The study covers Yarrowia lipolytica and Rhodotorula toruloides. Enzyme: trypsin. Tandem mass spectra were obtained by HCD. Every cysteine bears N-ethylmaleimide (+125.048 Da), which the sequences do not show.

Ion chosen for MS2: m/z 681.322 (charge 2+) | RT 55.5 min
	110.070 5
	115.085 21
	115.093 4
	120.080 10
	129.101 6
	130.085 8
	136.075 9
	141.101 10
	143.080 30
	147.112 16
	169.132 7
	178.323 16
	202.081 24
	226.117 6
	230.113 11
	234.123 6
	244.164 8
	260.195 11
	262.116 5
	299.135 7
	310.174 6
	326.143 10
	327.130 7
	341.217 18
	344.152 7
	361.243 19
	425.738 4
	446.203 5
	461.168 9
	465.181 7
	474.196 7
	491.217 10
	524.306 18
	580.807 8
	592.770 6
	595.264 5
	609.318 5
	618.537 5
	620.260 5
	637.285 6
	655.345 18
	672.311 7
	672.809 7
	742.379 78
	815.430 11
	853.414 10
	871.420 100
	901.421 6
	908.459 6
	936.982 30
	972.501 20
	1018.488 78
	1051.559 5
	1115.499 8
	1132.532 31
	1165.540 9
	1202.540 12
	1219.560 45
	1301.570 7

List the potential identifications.
AASNFESMYTLK, almost certain

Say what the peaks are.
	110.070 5 none
	115.085 21 a2
	115.093 4 none
	120.080 10 immonium F
	129.101 6 y1-H2O
	130.085 8 y1-NH3
	136.075 9 immonium Y
	141.101 10 none
	143.080 30 b2
	147.112 16 y1
	169.132 7 none
	178.323 16 none
	202.081 24 int. SN
	226.117 6 none
	230.113 11 b3
	234.123 6 int. NF-CO
	244.164 8 none
	260.195 11 y2
	262.116 5 int. NF
	299.135 7 none
	310.174 6 none
	326.143 10 b4-H2O
	327.130 7 b4-NH3
	341.217 18 none
	344.152 7 b4
	361.243 19 y3
	425.738 4 none
	446.203 5 none
	461.168 9 none
	465.181 7 none
	474.196 7 b5-NH3
	491.217 10 b5
	524.306 18 y4
	580.807 8 none
	592.770 6 none
	595.264 5 none
	609.318 5 none
	618.537 5 none
	620.260 5 b6
	637.285 6 y11-NH3 2+
	655.345 18 y5
	672.311 7 parent-H2O 2+
	672.809 7 parent-NH3 2+
	742.379 78 y6
	815.430 11 none
	853.414 10 y7-H2O
	871.420 100 y7
	901.421 6 none
	908.459 6 none
	936.982 30 none
	972.501 20 none
	1018.488 78 y8
	1051.559 5 none
	1115.499 8 y9-NH3
	1132.532 31 y9
	1165.540 9 none
	1202.540 12 y10-NH3
	1219.560 45 y10
	1301.570 7 none

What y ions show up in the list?
y1, y2, y3, y4, y5, y6, y7, y8, y9 and y10.

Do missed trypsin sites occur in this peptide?
No, none.